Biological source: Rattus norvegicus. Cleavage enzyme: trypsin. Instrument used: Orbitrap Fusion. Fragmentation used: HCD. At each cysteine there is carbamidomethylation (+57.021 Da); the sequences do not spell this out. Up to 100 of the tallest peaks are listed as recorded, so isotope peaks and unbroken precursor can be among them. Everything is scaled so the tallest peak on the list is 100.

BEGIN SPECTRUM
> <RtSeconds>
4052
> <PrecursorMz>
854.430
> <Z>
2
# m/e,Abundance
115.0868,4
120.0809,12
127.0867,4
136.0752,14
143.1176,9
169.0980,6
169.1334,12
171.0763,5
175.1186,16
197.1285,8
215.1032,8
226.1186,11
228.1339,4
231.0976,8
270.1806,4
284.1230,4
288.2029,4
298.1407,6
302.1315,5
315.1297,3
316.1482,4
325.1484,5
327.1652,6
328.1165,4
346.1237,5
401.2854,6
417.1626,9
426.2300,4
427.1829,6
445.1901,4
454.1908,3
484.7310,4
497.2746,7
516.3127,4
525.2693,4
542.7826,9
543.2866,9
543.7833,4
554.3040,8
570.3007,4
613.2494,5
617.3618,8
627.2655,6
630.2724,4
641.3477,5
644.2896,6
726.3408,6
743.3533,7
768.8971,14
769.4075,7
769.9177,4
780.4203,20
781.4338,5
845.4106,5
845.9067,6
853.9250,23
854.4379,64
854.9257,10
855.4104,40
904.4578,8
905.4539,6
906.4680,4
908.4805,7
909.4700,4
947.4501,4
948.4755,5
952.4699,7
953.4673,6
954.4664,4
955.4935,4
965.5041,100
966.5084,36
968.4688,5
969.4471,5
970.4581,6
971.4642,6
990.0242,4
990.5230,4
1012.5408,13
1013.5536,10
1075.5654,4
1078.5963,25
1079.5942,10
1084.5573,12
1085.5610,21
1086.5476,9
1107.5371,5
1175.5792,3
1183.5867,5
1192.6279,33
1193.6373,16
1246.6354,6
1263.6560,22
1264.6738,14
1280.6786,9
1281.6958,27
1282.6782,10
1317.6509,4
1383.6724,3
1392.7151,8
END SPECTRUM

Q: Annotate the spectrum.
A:
mz,ion
965.5041,y8
966.5084,y8+i
1192.6279,y10
1078.5963,y9
1263.6560,y11
780.4203,y6
1193.6373,y10+i
175.1186,y1
136.0752,immonium Y
1079.5942,y9+i
417.1626,internal DTEA
617.3618,y5
231.0976,internal TE
215.1032,b2
1392.7151,y12
743.3533,b7
908.4805,y7
427.1829,b4-H2O
1246.6354,y11-NH3
401.2854,y3
298.1407,b3-H2O
845.9067,prec-H2O²⁺+i
302.1315,internal TEA
845.4106,prec-H2O²⁺
613.2494,b6-NH3
948.4755,y8-NH3
346.1237,internal DTE
630.2724,b6
284.1230,internal TEA-H2O
288.2029,y2
228.1339,internal NL
316.1482,b3
516.3127,y4
445.1901,b4
315.1297,internal EAN

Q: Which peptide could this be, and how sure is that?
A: VDTEANLGQYTDIIR, probability 0.99